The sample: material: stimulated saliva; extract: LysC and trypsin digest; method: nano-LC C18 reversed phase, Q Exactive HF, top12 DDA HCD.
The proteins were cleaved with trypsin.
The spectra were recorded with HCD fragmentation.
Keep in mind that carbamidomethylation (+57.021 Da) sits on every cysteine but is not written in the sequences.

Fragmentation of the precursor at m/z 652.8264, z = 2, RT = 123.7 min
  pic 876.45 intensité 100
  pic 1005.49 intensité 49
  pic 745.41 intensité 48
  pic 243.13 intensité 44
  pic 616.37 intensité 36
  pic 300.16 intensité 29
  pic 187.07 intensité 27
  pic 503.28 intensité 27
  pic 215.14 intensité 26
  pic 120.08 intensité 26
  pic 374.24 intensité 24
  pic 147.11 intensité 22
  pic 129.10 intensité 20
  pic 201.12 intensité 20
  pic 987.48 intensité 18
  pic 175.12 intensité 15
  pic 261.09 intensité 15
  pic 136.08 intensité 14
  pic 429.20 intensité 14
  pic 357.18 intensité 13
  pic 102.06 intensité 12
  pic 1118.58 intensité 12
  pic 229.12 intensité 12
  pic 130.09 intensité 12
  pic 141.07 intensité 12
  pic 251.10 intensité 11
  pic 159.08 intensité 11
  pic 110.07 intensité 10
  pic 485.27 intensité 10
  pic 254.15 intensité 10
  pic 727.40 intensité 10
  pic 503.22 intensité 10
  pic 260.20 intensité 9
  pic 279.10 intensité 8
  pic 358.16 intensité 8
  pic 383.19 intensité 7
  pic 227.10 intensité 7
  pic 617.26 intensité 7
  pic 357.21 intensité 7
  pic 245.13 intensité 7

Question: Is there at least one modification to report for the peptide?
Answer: Yes. To be listed: deamidation on Q6.

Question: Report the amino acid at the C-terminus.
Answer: Lysine (K)

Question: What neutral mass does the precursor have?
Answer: The m/z less the proton mass (1.00728), all multiplied by 2, is 1303.638 Da.

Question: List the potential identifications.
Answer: ADLEMQ[Deamidated]IENLK [near certain]

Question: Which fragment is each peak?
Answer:
876.45	y7
1005.49	y8
745.41	y6
243.13	int. LE
616.37	y5
300.16	b3
187.07	b2
503.28	y4
215.14	int. LE-CO
374.24	y3
147.11	y1
129.10	y1-H2O
201.12	int. DL-CO
987.48	y8-H2O
261.09	int. EM
429.20	b4
357.18	int. IEN
102.06	immonium E
1118.58	y9
229.12	int. DL
130.09	y1-NH3
159.08	a2
485.27	y4-H2O
727.40	y6-H2O
503.22	int. LEMQ[Deamidated]
260.20	y2
358.16	int. DLE
357.21	y3-NH3

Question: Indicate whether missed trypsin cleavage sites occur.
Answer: Missed cleavages: none.

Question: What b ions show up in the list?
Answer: b2, b3 and b4.

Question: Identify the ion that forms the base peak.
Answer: m/z 876.45 = y7; the last 7 residues (MQIENLK), charge 1+.